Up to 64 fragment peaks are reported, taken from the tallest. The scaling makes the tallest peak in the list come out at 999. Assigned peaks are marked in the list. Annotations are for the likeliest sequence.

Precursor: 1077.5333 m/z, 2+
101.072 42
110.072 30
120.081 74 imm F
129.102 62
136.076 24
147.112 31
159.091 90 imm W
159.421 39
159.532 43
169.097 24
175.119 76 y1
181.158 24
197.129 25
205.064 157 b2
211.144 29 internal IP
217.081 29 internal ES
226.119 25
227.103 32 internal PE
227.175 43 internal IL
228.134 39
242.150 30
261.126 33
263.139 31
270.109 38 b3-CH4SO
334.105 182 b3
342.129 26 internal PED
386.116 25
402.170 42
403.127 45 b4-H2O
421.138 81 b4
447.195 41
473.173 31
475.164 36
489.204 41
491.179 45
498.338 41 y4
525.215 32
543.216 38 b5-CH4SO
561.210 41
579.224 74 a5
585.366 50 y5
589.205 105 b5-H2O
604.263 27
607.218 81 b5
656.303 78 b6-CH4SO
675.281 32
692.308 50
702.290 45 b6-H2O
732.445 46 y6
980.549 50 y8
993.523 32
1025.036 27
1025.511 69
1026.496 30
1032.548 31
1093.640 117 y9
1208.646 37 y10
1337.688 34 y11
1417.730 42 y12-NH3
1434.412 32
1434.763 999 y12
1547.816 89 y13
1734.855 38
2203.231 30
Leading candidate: M(+15.99)GESWIPEDLFTFSPILR
How sure: 0.99
Molecular formula: C100H148N22O29S
Share of listed intensity explained: 70%
Taxon: Homo sapiens
Measured neutral mass: 2153.052 Da
Order not shown by the fragments: M1-G2, F11-T12, P15-L17

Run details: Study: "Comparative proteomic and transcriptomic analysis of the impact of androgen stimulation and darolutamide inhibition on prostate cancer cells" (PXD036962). The specimen is from Homo sapiens. Sample details: strain: VCaP; material: prostate cancer cell line. The sample was digested using trypsin. The measurements used Q Exactive Plus as the mass spectrometer and HCD for fragmentation.